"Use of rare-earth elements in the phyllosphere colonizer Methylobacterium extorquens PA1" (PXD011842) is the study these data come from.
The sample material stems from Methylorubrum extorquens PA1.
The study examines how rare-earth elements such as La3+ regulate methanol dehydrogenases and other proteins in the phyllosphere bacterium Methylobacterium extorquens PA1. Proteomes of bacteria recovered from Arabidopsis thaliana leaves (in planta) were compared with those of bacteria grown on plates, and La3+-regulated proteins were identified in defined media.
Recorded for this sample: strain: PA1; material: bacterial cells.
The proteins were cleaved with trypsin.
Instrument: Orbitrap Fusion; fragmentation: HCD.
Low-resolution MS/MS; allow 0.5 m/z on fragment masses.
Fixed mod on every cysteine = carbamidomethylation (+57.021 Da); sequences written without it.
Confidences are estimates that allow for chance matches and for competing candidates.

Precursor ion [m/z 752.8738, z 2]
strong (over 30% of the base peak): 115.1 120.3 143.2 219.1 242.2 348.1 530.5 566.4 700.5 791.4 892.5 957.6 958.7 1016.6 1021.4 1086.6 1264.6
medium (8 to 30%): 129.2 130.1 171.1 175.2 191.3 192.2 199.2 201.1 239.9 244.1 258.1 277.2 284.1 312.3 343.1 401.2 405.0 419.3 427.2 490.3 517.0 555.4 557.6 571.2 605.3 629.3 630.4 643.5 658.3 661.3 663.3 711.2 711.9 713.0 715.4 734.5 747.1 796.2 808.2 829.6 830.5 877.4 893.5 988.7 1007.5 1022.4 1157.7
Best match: AFEAEGAEAVANAVR - very strong, 99%
Modified residues: none | Formula: C64H101N19O23 | Share of listed intensity explained: 28% | Bond coverage: 10 of 14 | Observed mass: 1503.733 Da | Residues whose order the peaks leave open: A1-F2, A11-V14
Assignments: 120.3 is imm. F, 175.2 is y1, 191.3 is a2, 201.1 is b2-H2O, 219.1 is b2, 348.1 is b3, 401.2 is b4-H2O, 419.3 is b4, 530.5 is y5, 605.3 is b6, 629.3 is y6, 658.3 is b7-H2O, 700.5 is y7, 829.6 is y8, 957.6 is y10, 1086.6 is y11, 1157.7 is y12